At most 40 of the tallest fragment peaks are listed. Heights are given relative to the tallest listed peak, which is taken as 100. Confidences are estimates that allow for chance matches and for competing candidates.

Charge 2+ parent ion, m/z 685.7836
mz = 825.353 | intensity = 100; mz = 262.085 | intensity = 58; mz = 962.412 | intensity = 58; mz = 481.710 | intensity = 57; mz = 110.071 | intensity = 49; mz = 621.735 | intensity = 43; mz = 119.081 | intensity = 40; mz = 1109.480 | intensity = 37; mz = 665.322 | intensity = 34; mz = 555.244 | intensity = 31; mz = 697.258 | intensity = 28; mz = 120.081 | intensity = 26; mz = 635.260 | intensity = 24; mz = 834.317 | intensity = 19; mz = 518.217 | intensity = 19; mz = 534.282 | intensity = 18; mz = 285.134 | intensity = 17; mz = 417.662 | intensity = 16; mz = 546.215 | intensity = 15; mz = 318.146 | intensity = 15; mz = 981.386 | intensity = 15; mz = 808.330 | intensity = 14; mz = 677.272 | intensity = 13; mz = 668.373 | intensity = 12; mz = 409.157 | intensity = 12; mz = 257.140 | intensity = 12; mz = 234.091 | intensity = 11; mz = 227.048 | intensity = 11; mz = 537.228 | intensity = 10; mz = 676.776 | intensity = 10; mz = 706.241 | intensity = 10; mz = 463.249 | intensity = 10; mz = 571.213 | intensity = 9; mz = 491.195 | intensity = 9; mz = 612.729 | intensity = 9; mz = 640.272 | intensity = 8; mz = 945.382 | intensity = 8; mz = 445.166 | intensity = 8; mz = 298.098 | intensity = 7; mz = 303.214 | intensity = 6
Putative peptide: TC[Carbamidomethyl]FHC[Carbamidomethyl]MAC[Carbamidomethyl]RK, 0.99
Molecular formula: C54H87N19O15S4 | Theoretical neutral mass: 1369.5512 Da | Mass error: +1.1 ppm | Explained intensity: 74% | Backbone bonds with an ion: 9 of 9 | Precursor neutral mass: 1369.553 Da
Fragment matches: immonium H = 110.071; immonium F = 120.081; a(2) = 234.091; int FH-CO = 257.140; b(2) = 262.085; int FH = 285.134; int HC[Carbamidomethyl] = 298.098; y(2) = 303.214; b(3) = 409.157; int C[Carbamidomethyl]FH = 445.166; y(3) = 463.249; y(7)++ = 481.710; a(4) = 518.217; y(4) = 534.282; b(4) = 546.215; y(8)++ = 555.244; b(9)++ = 612.729; y(9)++ = 635.260; y(5) = 665.322; p-H2O++ = 676.776; p-NH3++ = 677.272; b(5) = 706.241; y(6)-NH3 = 808.330; y(6) = 825.353; y(7)-NH3 = 945.382; y(7) = 962.412; y(8) = 1109.480

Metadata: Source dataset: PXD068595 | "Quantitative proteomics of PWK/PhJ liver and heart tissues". The origin of the sample is Mus musculus. Experimental condition: strain: PWK/PhJ; material: heart. Protein cleavage by trypsin. Spectra from Orbitrap Exploris 480, fragmentation method HCD.